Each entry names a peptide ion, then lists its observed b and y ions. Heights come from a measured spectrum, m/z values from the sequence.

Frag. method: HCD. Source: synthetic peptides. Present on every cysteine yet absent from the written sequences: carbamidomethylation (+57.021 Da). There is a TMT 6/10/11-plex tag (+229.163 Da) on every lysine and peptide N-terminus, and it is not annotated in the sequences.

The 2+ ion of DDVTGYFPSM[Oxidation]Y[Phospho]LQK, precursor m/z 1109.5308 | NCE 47
345.197 240 b1
376.276 220 y1
460.224 999 b2
504.334 90 y2
559.292 140 b3
617.418 40 y3
660.340 100 b4
717.362 230 b5
860.448 10 y4
880.425 120 b6
1027.493 20 b7

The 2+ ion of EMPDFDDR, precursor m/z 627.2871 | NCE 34
175.119 709 y1
290.146 999 y2
359.213 539 b1
405.173 20 y3
490.253 360 b2
552.241 300 y4
587.306 10 b3
667.268 30 y5
702.333 430 b4
764.321 90 y6
849.401 30 b5
895.361 110 y7
964.428 180 b6
1079.455 80 b7

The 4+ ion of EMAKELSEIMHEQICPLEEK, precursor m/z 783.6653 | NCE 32
376.276 145 y1
422.753 177 y5^2
502.768 161 y6^2
505.318 161 y2
524.299 16 b5^2
586.649 145 b11^3
624.357 32 b7^2
629.663 370 b12^3
634.361 177 y3
672.350 999 b13^3
688.878 129 b8^2
710.044 435 b14^3
745.420 193 b9^2
747.445 81 y4
756.390 48 y10^2
763.388 435 b15^3
810.941 354 b10^2
833.433 32 b17^3
844.498 628 y5
876.448 48 b18^3
879.470 97 b11^2
943.991 81 b12^2
1004.528 290 y6
1008.021 97 b13^2
1064.563 64 b14^2
1117.612 81 y7
1245.671 32 y8

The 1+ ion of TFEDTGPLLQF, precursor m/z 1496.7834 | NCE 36
294.145 20 y2
331.218 240 b1
478.286 160 b2
607.329 260 b3
722.356 999 b4
823.404 230 b5
880.425 450 b6
977.478 210 b7
1090.562 260 b8
1203.646 70 b9
1331.704 20 b10

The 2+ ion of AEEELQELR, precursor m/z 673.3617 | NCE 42
175.119 679 y1
288.203 629 y2
301.207 190 b1
417.246 50 y3
430.250 250 b2
545.304 60 y4
559.292 380 b3
658.388 200 y5
688.335 999 b4
787.431 130 y6
801.419 360 b5
916.473 120 y7
929.478 210 b6
1045.516 80 y8
1058.520 100 b7

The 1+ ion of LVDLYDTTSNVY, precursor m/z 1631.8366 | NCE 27
343.254 150 b1
442.323 237 b2
557.350 762 b3
670.434 400 b4
833.497 450 b5
948.524 999 b6
1049.572 300 b7
1150.619 250 b8
1237.651 187 b9
1351.694 350 b10
1450.763 450 b11

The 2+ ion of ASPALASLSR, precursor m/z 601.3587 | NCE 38
175.119 989 y1
262.151 160 y2
301.207 979 b1
375.235 80 y3
388.239 999 b2
407.743 20 y8^2
462.267 130 y4
485.292 30 b3
533.304 160 y5
556.329 849 b4
646.388 110 y6
669.413 629 b5
717.425 80 y7
740.450 410 b6
814.478 739 y8
827.482 490 b7
901.510 579 y9
940.567 120 b8
1027.599 200 b9